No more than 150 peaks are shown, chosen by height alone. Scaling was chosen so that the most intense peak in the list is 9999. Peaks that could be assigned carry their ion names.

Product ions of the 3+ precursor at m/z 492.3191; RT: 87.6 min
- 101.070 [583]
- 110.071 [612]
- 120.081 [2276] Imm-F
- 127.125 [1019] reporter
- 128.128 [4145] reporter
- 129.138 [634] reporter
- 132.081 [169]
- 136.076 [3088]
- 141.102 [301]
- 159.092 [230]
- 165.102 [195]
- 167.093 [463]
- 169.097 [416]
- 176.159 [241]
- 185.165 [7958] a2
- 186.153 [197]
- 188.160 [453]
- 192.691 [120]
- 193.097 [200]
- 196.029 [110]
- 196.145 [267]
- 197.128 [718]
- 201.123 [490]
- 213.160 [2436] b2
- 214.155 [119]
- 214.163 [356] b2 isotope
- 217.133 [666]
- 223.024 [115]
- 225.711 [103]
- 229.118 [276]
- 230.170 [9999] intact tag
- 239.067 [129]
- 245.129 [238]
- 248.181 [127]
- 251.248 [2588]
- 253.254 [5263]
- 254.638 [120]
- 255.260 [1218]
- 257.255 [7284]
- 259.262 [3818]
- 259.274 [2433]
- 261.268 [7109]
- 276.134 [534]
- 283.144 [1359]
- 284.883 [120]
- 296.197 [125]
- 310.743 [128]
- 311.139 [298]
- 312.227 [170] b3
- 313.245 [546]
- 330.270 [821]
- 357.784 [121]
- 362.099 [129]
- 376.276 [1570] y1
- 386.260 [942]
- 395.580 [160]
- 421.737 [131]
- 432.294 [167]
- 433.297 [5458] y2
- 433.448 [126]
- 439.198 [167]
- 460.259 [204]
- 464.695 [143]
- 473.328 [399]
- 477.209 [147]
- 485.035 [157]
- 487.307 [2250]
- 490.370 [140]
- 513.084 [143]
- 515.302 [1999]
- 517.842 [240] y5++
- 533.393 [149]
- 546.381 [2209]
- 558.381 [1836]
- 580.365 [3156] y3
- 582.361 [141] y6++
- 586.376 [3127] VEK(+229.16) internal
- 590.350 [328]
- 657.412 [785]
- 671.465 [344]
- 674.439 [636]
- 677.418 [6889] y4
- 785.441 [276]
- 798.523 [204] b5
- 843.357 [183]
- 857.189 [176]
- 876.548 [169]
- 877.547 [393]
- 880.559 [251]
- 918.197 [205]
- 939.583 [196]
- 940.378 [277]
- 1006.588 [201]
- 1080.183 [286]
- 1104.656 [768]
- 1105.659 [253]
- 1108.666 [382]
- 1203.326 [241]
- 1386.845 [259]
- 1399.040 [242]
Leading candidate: VIVEK(+229.16)PFGK(+229.16)
How sure: 99%
Mass error: +2.0 ppm
Backbone bonds with an ion: 7 of 8
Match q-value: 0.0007
Source protein: Glucose-6-phosphate 1-dehydrogenase (MGAL_10B052569, A0A8B6F4F8)
Position in protein: 199-207
Taxon: Mytilus galloprovincialis
Residues whose order the peaks leave open: V1-I2

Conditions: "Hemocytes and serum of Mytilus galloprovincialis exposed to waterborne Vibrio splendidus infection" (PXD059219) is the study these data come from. The sample analysed here came from Mytilus galloprovincialis. Experimental condition: run type: fraction series; material: hemocytes; tmt mix: 5 control and 5 Vibrio splendidus infected pools; fraction: high pH fraction 6. Peptides were generated by digestion with trypsin. Data were collected on LTQ Orbitrap Elite.